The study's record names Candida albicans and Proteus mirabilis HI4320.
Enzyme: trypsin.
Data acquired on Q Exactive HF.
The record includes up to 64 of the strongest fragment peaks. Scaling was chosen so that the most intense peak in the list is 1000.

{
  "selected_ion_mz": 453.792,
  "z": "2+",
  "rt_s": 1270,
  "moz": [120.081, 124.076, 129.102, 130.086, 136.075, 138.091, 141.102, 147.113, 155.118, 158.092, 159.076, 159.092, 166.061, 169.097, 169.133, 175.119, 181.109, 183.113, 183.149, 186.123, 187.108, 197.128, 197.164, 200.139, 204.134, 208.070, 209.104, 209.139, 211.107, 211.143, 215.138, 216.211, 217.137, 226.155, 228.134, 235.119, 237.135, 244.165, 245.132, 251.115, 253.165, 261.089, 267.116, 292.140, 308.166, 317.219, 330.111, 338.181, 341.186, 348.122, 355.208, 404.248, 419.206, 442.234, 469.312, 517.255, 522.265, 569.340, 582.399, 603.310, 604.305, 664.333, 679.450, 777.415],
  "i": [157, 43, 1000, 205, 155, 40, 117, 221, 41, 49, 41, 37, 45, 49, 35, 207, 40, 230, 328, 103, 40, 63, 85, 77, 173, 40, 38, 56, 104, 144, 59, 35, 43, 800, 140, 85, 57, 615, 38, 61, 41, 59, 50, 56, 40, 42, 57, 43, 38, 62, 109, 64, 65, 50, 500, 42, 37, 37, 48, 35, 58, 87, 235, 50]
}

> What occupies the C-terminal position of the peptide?
K, that is, lysine.

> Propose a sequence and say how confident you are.
INPLPKPK (prob. 0.99)

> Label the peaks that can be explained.
129.102: y1-H2O+
226.155: y2-H2O+
244.165: y2+
469.312: y4+
679.450: y6+
147.113: y1+
130.086: y1-NH3+
228.134: b2+
211.107: b2-NH3+
200.139: a2+
582.399: y5+
Likely co-fragmented peptide: KLMESIGK (2+, m/z 453.26): y2+ 204.134, y3+ 317.219, y4+ 404.248, y6+ 664.333, y7+ 777.415